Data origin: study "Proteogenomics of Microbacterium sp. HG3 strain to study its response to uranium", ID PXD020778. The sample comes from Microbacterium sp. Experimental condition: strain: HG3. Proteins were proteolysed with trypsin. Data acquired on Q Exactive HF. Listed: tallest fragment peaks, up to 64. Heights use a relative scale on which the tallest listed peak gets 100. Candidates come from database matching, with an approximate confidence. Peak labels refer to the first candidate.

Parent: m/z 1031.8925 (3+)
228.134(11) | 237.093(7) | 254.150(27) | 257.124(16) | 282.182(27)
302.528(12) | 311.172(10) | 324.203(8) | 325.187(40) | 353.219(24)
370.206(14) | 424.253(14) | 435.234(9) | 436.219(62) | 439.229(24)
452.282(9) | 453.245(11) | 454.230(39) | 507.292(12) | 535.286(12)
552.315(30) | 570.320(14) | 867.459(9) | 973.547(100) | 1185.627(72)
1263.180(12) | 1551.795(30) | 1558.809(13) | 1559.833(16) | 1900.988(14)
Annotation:
y9: 973.547
y11: 1185.627
b5-NH3: 454.230
b6-H2O: 552.315
int. PAL: 282.182
int. PALA: 353.219
b3: 257.124
b6: 570.320
y18: 1900.988
b4: 370.206
y15: 1558.809
b5-H2O: 453.245
Sequences that fit:
  QAGLTVPALAVTAENVSASKPDPEGFLLAAR (0.60)
Neutral mass: 3092.656 Da